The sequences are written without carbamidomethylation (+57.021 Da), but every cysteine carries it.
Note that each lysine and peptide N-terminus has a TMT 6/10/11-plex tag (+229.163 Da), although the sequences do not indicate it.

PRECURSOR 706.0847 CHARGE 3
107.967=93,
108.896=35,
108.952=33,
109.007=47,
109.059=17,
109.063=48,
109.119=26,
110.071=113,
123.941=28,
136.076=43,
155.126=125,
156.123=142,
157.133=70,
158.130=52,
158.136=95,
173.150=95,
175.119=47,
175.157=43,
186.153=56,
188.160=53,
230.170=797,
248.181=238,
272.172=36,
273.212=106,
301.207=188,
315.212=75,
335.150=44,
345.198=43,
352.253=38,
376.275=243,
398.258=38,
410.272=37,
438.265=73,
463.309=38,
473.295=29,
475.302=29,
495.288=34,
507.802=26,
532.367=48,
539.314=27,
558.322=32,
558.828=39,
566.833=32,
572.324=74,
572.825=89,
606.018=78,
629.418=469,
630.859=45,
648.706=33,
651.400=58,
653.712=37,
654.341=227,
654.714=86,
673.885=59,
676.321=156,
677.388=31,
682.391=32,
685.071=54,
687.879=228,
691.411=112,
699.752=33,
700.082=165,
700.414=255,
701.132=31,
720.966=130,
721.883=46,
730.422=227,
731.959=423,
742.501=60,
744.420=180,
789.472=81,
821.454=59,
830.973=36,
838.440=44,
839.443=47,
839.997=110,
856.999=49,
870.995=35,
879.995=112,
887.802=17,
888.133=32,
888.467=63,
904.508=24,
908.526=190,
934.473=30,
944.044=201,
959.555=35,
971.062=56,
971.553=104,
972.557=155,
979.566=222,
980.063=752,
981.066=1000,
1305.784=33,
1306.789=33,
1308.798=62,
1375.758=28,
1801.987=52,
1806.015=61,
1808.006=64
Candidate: AHTDKVQNLPGVK and a sodium ion in place of a proton (+21.982 Da), position not fixed by the fragments
Conf.: 0.90
Annotated peaks:
y1: 376.28
y3: 532.37
y4: 629.42
y4++: 315.21
y5: 742.50
y9++: 720.97
y10++: 789.47
y11++: 840.00
y12++: 908.53
y12+++: 606.02
b1: 301.21
b2: 438.27
b3: 539.31
b4: 676.32
b6++: 566.83
b7++: 630.86
b8++: 687.88
b9++: 744.42
b11++: 821.45
b12++: 871.00
a1: 273.21
a2: 410.27
prec-H2O+++: 700.08
prec-NH3+++: 700.41
immonium H: 110.07
whole tag: 230.17

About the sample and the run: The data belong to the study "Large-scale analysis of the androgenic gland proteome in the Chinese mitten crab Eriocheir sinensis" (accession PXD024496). Organism of origin: Eriocheir sinensis. Experimental condition: material: androgenic gland. Protein digestion was performed with trypsin. Acquisition details: instrument Q Exactive HF, fragmentation HCD.